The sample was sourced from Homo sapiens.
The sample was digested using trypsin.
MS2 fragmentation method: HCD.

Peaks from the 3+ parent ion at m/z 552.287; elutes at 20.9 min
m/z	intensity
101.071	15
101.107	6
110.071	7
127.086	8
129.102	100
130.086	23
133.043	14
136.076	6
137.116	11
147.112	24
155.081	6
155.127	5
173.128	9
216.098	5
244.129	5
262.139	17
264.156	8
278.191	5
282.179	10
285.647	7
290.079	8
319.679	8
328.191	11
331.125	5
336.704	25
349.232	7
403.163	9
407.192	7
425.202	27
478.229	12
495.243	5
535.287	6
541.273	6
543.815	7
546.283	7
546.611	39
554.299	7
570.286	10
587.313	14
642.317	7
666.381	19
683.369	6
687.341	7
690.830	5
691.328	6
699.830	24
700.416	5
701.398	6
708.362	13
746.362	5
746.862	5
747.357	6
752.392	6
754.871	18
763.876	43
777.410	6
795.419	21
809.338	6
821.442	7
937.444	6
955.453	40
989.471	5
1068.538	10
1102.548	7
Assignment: KKDSQIC[Carbamidomethyl]ELKYDK
Confidence in the match: 0.99
Modifications: carbamidomethylation on C7
Molecular formula: C71H119N19O24S
Calculated monoisotopic mass: 1653.8396 Da
Explained intensity: 76%
Backbone bonds with an ion: 11 of 12
Interpreted peaks: Imm-Q (101.071), a_1 (101.107), b_2 2+ (129.102), y_1-NH3 (130.086), Imm-C(cam) (133.043), Imm-Y (136.076), y_1 (147.112), internal SQ (216.098), y_2-H2O (244.129), y_2 (262.139), b_5-NH3 2+ (285.647), internal C[Carbamidomethyl]E (290.079), internal DSQ (331.125), internal IC[Carbamidomethyl]E (403.163), y_3-H2O (407.192), y_3 (425.202), y_7 2+ (478.229), b_8 2+ (495.243), y_4-H2O (535.287), p-H2O 3+ (546.283), p-NH3 3+ (546.611), b_5-NH3 (570.286), b_5 (587.313), y_10 2+ (642.317), y_5 (666.381), b_6-NH3 (683.369), y_11-H2O 2+ (690.830), y_11-H2O 2+ iso1 (691.328), y_11 2+ (699.830), b_12-NH3 2+ (746.362), b_12-NH3 2+ iso1 (746.862), b_12-NH3 2+ iso2 (747.357), b_12 2+ (754.871), y_12 2+ (763.876), y_6-H2O (777.410), y_6 (795.419), y_7-H2O (937.444), y_7 (955.453), b_8 (989.471), y_8 (1068.538), b_9 (1102.548)